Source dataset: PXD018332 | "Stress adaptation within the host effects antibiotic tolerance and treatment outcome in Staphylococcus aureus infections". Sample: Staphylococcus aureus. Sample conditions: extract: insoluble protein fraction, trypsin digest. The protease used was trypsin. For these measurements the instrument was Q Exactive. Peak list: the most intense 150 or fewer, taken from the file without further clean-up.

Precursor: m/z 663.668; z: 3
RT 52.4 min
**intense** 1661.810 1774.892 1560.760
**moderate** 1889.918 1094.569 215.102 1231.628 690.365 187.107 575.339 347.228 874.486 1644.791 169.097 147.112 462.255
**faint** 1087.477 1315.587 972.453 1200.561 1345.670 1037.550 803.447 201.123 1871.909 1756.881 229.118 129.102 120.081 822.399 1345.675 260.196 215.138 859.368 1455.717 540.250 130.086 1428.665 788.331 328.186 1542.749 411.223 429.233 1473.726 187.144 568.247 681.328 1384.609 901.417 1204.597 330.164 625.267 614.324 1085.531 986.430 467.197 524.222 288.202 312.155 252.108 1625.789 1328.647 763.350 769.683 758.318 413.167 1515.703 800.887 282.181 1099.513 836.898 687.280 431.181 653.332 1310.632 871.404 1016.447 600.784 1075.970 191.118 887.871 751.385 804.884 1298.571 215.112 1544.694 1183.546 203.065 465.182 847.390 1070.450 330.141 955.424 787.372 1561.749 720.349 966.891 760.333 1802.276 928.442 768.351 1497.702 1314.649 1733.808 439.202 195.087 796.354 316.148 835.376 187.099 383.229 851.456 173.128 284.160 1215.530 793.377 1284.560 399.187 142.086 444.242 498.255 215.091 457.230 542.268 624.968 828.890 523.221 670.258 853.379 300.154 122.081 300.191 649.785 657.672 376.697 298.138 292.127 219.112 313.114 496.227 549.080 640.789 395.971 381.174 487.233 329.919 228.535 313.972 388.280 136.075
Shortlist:
* VDITSQNHGYAIDIDSLK (secure, 99%)
PTMs: none; Chemical formula: C86H137N23O31; Explained intensity: 68%; Bonds covered: 17 of 17; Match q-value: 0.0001; From protein: Carbamoyl phosphate synthase small chain (carA, P63729); Residues the ladder does not order: none
Fragment matches: [(147.112, "y1"), (260.196, "y2"), (347.228, "y3"), (462.255, "y4"), (575.339, "y5"), (690.365, "y6"), (803.447, "y7"), (874.486, "y8"), (1037.550, "y9"), (1094.569, "y10"), (1231.628, "y11"), (1345.675, "y12"), (1473.726, "y13"), (1560.760, "y14"), (1661.810, "y15"), (1774.892, "y16"), (1889.918, "y17"), (215.102, "b2"), (328.186, "b3"), (429.233, "b4"), (129.102, "y1-H2O"), (130.086, "y1-NH3"), (444.242, "y4-H2O"), (1328.647, "y12-NH3"), (1455.717, "y13-H2O"), (1542.749, "y14-H2O"), (1644.791, "y15-NH3"), (822.399, "y15-H2O^2+"), (1756.881, "y16-H2O"), (1871.909, "y17-H2O"), (411.223, "b4-H2O"), (498.255, "b5-H2O"), (187.107, "a2"), (300.191, "a3"), (173.128, "internal SL-CO"), (187.144, "internal IT-CO"), (195.087, "internal HG"), (201.123, "internal SL"), (203.065, "internal DS"), (215.138, "internal IT"), (229.118, "internal DI"), (252.108, "internal NH"), (292.127, "internal GYA"), (298.138, "internal IDS-H2O"), (300.154, "internal AID"), (312.155, "internal DIT-H2O"), (316.148, "internal IDS"), (330.141, "internal SQN"), (330.164, "internal DIT"), (457.230, "internal IDID"), (467.197, "internal SQNH"), (136.075, "immonium Y")]